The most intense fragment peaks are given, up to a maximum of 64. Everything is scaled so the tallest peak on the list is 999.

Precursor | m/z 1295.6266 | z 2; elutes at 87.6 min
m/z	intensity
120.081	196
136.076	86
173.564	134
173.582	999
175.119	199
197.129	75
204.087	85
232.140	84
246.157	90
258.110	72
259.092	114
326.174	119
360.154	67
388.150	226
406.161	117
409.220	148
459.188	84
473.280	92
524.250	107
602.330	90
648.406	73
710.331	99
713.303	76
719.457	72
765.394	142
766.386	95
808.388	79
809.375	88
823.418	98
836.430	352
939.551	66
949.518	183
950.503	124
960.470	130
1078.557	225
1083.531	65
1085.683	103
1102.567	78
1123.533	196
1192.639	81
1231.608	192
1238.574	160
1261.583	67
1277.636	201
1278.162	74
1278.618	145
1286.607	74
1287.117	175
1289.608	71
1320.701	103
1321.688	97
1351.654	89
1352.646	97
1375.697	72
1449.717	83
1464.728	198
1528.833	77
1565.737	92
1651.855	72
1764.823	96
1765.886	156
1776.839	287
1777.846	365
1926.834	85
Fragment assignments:
| m/z | ion |
|---|---|
| 175.119 | y1 |
| 246.157 | y2 |
| 409.220 | y3 |
| 524.250 | y4 |
| 710.331 | y5 |
| 823.418 | y6 |
| 960.470 | y7 |
| 1123.533 | y8 |
| 1238.574 | y9 |
| 1351.654 | y10 |
| 1464.728 | y11 |
| 388.150 | b4 |
| 713.303 | b7 |
| 808.388 | b8-H2O |
| 809.375 | b8-NH3 |
| 1449.717 | b14-H2O |
| 360.154 | a4 |
| 1286.607 | precursor-H2O++ |
| 1287.117 | precursor-NH3++ |
| 326.174 | int. PVE |
| 136.076 | imm. Y |
| 1352.646 | y10 isotope |
What it could be:
- GENSPVEINSVLLDYHLWDYAR (very high)
Elemental formula: C117H172N30O37; Monoisotopic mass: 2589.2500 Da; Mass error: -4.4 ppm; Bond coverage: 13 of 21; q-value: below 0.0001; Taxon: Mus musculus; Precursor neutral mass: 2589.239 Da; Stretches of unproven order: G1-S4, P5-E7, I8-V11
Another precursor seems to contribute: EEFASTC[Methylthio]PDDEEIELAYEQVAR [z=2] - b2 259.092, b3 406.161, y5 602.330, y6 765.394, y7 836.430, y8 949.518, y9 1078.557, y15 1776.839

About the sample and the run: This one is from Mus musculus. Recorded for this sample: material: lacrimal gland; strain: BALB/c; health: healthy control; time: 38 weeks of age; extract: urea lysate, S-Trap tryptic digest. The proteins were cleaved with trypsin. Acquisition: HCD on Orbitrap Fusion ETD.